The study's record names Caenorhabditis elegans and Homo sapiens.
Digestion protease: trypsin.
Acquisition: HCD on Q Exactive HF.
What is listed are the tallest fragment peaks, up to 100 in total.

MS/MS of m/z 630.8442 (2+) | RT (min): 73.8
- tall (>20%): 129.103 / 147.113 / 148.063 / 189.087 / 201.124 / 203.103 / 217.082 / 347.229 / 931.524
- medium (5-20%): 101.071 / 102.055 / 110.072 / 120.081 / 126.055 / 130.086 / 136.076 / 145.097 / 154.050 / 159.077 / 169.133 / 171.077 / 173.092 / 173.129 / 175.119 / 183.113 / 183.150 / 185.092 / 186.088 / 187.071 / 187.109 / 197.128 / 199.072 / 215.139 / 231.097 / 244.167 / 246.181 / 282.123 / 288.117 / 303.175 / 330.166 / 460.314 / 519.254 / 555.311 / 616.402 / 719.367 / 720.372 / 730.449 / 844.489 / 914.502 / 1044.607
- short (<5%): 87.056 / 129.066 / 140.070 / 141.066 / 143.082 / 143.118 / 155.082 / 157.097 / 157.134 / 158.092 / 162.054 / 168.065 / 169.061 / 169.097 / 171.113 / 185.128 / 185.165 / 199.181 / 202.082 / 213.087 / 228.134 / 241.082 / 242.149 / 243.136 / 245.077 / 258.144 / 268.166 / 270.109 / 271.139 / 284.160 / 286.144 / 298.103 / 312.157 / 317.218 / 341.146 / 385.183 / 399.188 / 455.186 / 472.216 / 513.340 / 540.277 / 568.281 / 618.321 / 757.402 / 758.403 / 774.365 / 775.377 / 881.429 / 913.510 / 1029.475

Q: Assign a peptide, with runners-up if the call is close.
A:
  SELSNNGVLTVK - secure, 99%

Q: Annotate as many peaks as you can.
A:
87.056	immonium N
102.055	immonium E
129.103	y1-H2O
130.086	y1-NH3
147.113	y1
157.097	int GV
173.129	int LS-CO
183.113	int LS-H2O
189.087	a2
197.128	int LT-H2O
199.072	b2-H2O
201.124	int LS
202.082	int SN
215.139	int LT
217.082	b2
243.136	int EL
246.181	y2
271.139	int NGV
312.157	b3-H2O
330.166	b3
347.229	y3
385.183	int NNGV
399.188	b4-H2O
460.314	y4
616.402	y6
730.449	y7
844.489	y8
913.510	y9-H2O
914.502	y9-NH3
931.524	y9
1044.607	y10